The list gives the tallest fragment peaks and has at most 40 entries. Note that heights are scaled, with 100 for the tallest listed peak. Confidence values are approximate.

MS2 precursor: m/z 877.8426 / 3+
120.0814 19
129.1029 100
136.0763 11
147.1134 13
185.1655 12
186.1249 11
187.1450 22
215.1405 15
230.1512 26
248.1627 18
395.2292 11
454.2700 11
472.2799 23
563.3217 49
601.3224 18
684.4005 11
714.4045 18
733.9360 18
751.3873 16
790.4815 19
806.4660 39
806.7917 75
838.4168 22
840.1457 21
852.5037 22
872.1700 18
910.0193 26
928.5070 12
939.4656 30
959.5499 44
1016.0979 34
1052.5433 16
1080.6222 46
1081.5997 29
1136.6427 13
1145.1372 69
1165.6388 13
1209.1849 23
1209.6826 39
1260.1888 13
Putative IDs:
  ITKEEIVDALRVVLLTSGMPAFTK | fairly confident, 90%
Formula: C119H203N29O35S; Error: +13.0 ppm; Matched intensity: 80%; Bonds covered: 18 of 23; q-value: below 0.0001; Observed mass: 2630.506 Da; Stretches of unproven order: A9-V12, G18-M19, P20-A21
Annotation:
147.1134 → y1 +K
248.1627 → y2 +T
395.2292 → y3 +F
563.3217 → y5 +PA
751.3873 → y7 +GM
838.4168 → y8 +S
939.4656 → y9 +T
1052.5433 → y10 +L
1165.6388 → y11 +L
852.5037 → y16^2+
910.0193 → y17^2+ +D
959.5499 → y18^2+ +V
1016.0979 → y19^2+ +I
1080.6222 → y20^2+ +E
1145.1372 → y21^2+ +E
1209.1849 → y22^2+ +K
840.1457 → y23^3+ +T
215.1405 → b2 +IT
472.2799 → b4 +KE
601.3224 → b5 +E
714.4045 → b6 +I
928.5070 → b8 +VD
684.4005 → b12^2+
733.9360 → b13^2+ +V
790.4815 → b14^2+ +L
129.1029 → y1-H2O
230.1512 → y2-H2O
454.2700 → b4-H2O
187.1450 → a2
872.1700 → parent-NH3^3+
120.0814 → immonium F
1209.6826 → y22^2+ M+1

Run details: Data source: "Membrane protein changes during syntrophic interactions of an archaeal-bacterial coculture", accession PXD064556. The study's record names Nitratidesulfovibrio vulgaris str. Hildenborough and Methanococcus maripaludis S2. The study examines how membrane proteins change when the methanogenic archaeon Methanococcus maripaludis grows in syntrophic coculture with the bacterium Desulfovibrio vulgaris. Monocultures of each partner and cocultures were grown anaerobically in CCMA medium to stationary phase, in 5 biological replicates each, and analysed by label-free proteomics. Recorded for this sample: material: whole cells; medium: CCMA medium, anaerobic, 37 °C; time: stationary phase. Proteins were cut into peptides with trypsin. Fragment spectra were generated by HCD and measured on Orbitrap Exploris 480.